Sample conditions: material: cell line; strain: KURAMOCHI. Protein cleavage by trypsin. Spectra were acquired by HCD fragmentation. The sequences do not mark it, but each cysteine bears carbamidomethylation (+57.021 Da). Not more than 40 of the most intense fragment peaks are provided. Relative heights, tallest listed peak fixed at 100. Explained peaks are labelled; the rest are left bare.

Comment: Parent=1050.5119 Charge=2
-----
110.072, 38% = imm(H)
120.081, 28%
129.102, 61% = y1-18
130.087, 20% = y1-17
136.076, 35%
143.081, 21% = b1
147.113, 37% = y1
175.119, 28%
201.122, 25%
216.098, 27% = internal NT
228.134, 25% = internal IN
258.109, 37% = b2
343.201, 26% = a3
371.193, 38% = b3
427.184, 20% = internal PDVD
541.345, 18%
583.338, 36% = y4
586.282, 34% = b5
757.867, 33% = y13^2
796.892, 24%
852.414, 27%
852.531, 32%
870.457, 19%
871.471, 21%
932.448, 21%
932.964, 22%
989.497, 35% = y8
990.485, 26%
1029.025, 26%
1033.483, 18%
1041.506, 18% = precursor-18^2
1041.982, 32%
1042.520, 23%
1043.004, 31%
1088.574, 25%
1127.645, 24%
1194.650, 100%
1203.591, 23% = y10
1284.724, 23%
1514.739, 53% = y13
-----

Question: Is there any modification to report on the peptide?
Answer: Yes. Reportable: carbamylation on the N-terminus.

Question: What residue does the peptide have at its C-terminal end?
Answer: Lysine, symbol K.

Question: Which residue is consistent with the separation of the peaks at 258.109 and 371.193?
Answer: The gap amounts to 113.084; the matching residue is leucine or isoleucine (L/I) at residue mass 113.084.

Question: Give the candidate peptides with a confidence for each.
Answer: [+43.0058]-VDINTPDVDVHGPDWHLK (confidence 0.99)

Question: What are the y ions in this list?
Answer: y1, y4, y8, y10 and y13.

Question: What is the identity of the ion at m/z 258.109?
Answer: m/z 258.109: b2, the first 2 residues (VD), charge 1+.

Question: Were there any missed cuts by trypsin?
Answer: Count: 0.